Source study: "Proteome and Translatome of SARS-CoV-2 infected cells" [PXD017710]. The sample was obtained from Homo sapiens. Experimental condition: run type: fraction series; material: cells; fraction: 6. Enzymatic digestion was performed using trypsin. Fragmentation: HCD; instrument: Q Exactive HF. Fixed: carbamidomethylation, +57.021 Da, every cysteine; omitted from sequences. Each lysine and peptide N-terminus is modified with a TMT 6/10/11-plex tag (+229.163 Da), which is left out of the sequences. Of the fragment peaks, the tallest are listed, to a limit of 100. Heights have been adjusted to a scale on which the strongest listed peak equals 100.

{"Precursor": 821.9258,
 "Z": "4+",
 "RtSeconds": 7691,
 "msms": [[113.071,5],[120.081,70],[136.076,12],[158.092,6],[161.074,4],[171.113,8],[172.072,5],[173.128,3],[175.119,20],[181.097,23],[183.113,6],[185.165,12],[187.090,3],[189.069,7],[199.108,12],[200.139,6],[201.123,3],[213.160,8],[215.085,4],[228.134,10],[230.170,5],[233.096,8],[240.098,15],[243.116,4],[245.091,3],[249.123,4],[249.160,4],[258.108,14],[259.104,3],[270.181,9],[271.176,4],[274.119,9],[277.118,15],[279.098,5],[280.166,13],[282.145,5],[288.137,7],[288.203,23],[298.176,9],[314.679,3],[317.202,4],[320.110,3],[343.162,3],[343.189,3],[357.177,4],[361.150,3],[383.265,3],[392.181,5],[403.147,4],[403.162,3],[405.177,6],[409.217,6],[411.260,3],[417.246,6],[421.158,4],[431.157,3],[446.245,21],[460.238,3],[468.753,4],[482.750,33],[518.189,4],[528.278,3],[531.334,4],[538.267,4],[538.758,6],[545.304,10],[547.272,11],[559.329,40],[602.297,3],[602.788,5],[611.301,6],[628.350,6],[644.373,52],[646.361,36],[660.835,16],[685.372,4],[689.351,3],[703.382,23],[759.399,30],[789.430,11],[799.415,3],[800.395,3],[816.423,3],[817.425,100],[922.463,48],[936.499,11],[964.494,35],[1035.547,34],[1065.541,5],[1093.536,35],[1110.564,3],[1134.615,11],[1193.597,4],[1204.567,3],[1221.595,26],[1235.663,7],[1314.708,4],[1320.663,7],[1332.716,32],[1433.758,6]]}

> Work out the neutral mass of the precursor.
3283.674 Da, where the mass equals 4 times (m/z − 1.00728).

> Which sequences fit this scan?
SELSGNFEQVIVGMMTPTVLYDVQELR - 99%

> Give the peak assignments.
175.119 → y1
288.203 → y2
417.246 → y3
545.304 → y4
644.373 → y5
759.399 → y6
922.463 → y7
1035.547 → y8
1134.615 → y9
1235.663 → y10
1332.716 → y11
317.202 → b1
446.245 → b2
559.329 → b3
646.361 → b4
703.382 → b5
817.425 → b6
964.494 → b7
1093.536 → b8
1221.595 → b9
1320.663 → b10
1433.758 → b11
158.092 → y1-NH3
271.176 → y2-NH3
528.278 → y4-NH3
1314.708 → y11-H2O
628.350 → b4-H2O
685.372 → b5-H2O
799.415 → b6-H2O
800.395 → b6-NH3
1204.567 → b9-NH3
531.334 → a3
789.430 → a6
936.499 → a7
1065.541 → a8
1193.597 → a9
161.074 → internal GM-CO
171.113 → internal TP-CO
172.072 → internal GN
173.128 → internal LS-CO
181.097 → internal TP-H2O
183.113 → internal LS-H2O
185.165 → internal VI-CO
189.069 → internal GM
199.108 → internal TP
200.139 → internal QV-CO
201.123 → internal LS
213.160 → internal VI
215.085 → internal MT-H2O
228.134 → internal QV
233.096 → internal MT
240.098 → internal EQ-H2O
249.123 → internal FE-CO
258.108 → internal EQ
259.104 → internal SGN
270.181 → internal IVG
277.118 → internal FE
279.098 → internal YD
280.166 → internal PTV-H2O
288.137 → internal VGM
298.176 → internal PTV
320.110 → internal GMM
343.162 → internal DVQ
357.177 → internal EQV
392.181 → internal LYD
405.177 → internal FEQ
411.260 → internal PTVL
421.158 → internal GMMT
689.351 → internal PTVLYD
120.081 → imm F
136.076 → imm Y
230.170 → intact tag

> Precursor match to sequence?
The expected m/z is 821.9241, making the error +2.1 ppm.

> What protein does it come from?
Annexin A4 (ANXA4, P09525), residues 70 to 96.

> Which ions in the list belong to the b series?
b1, b2, b3, b4, b5, b6, b7, b8, b9, b10 and b11.

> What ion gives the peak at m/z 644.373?
At m/z 644.373: y5, corresponding to the last 5 residues (VQELR), charge 1+.